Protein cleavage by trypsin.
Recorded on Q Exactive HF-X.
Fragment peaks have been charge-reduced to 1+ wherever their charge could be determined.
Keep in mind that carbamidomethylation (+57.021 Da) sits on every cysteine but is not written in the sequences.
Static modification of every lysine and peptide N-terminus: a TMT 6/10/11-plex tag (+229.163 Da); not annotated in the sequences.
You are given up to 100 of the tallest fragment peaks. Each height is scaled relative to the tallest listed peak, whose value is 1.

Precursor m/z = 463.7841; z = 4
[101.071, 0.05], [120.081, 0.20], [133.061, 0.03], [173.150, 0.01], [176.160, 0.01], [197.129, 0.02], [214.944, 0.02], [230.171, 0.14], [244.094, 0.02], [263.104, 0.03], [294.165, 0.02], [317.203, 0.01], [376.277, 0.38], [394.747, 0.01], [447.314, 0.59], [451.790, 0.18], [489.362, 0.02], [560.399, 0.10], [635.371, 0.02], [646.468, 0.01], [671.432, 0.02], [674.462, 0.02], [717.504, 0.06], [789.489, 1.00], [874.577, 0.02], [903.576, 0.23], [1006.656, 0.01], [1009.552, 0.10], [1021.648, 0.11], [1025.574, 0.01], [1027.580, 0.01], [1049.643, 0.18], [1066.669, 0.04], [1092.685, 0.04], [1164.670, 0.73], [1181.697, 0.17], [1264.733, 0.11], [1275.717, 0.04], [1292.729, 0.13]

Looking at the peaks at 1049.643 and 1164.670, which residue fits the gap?
The separation is 115.027, consistent with aspartate (D) at residue mass 115.027.

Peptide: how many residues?
The peptide is 10 residues long.

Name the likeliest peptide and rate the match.
- SKDIFDQLAK (0.99)

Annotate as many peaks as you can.
376.277 [y1], 447.314 [y2], 560.399 [y3], 317.203 [b1], 674.462 [b2], 789.489 [b3], 451.790 [b4++], 1049.643 [b5], 1164.670 [b6], 1292.729 [b7], 671.432 [y4-NH3], 646.468 [a2], 1021.648 [a5], 1264.733 [a7], 244.094 [internal DQ], 263.104 [internal FD], 101.071 [imm(Q)], 120.081 [imm(F)], 230.171 [tag ion]